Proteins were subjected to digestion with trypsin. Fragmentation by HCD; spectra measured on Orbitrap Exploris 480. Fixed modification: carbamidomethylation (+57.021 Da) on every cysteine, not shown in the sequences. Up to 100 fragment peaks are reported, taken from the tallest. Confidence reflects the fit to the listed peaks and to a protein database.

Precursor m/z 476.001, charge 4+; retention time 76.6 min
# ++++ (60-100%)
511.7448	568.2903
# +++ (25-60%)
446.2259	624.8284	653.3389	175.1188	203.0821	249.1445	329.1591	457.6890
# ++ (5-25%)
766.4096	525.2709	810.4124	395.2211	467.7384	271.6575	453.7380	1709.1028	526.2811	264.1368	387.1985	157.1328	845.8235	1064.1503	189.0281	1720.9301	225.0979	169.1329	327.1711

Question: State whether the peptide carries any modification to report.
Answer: Yes, the following: deamidation on N1.

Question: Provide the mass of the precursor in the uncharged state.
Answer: 1899.975 Da, i.e. (m/z − 1.00728) × 4.

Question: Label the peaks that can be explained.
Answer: y1 +R (175.1188); y3 +PD (387.1985); y7++ (446.2259); y8++ +M (511.7448); y9++ +L (568.2903); y10++ +L (624.8284); b3 +N[Deamidated]GR (329.1591); b5 +PV (525.2709); b6 +Q (653.3389); b6++ (327.1711); b7 +L (766.4096); y4-NH3 (526.2811)

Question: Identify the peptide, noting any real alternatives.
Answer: N[Deamidated]GRPVQLLMGQYRPDR (strong)

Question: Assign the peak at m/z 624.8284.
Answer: mz=624.8284; ion=y10++; description=the last 10 residues (LLMGQYRPDR), charge 2+

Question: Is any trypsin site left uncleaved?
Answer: The peptide contains none.

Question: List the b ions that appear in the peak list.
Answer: b3, b5, b6 and b7.

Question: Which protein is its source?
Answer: Transcriptional regulator, GntR family (Rmet_5870, Q1LAU7), residues 215 to 230.